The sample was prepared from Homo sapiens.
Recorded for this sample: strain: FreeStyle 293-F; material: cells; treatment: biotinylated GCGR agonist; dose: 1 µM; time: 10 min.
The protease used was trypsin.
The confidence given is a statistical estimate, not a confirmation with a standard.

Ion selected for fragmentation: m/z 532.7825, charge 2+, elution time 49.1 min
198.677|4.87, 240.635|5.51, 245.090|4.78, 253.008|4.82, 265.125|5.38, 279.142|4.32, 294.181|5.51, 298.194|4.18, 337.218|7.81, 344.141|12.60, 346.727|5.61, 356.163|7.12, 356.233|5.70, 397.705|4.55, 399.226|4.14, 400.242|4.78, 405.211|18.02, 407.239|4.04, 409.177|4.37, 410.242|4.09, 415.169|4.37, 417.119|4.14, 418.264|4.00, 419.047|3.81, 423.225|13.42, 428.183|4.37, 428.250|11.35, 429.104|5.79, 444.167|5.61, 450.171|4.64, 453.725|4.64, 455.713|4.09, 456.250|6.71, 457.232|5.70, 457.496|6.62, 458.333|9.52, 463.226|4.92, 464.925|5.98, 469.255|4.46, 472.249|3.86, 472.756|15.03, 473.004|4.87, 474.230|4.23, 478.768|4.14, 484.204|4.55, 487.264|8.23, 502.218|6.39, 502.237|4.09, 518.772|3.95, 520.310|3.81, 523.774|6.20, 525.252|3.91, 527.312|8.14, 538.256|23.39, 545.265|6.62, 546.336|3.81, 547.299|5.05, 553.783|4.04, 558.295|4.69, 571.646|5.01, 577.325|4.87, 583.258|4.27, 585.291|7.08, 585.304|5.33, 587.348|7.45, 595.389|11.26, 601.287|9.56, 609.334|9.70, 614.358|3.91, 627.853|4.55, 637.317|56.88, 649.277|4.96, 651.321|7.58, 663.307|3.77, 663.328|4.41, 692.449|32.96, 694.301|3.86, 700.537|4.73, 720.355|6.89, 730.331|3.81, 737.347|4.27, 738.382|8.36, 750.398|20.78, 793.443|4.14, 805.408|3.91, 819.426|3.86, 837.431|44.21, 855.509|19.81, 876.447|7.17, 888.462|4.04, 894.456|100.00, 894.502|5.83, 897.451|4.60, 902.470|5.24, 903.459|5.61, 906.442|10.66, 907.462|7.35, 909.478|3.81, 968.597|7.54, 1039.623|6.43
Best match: (+57.02)-LGSLVDEFK
Confidence: good
Other possibilities: n/a
Mods: carbamidomethylation on the N-terminus | Monoisotopic mass: 1063.5550 Da | Mass error: -4.2 ppm | Source protein: X-ray repair cross-complementing protein 6 (XRCC6, P12956) | Species: Homo sapiens | Observed mass: 1063.550 Da | Order not shown by the fragments: F8-K9
Fragment assignments: 294.181 = y2 | 405.211 = y3-H2O | 410.242 = b4-H2O | 423.225 = y3 | 428.250 = b4 | 457.232 = int. LVDE | 523.774 = precursor-H2O(2+) | 527.312 = b5 | 538.256 = y4 | 637.317 = y5 | 750.398 = y6 | 819.426 = y7-H2O | 837.431 = y7 | 876.447 = y8-H2O | 894.456 = y8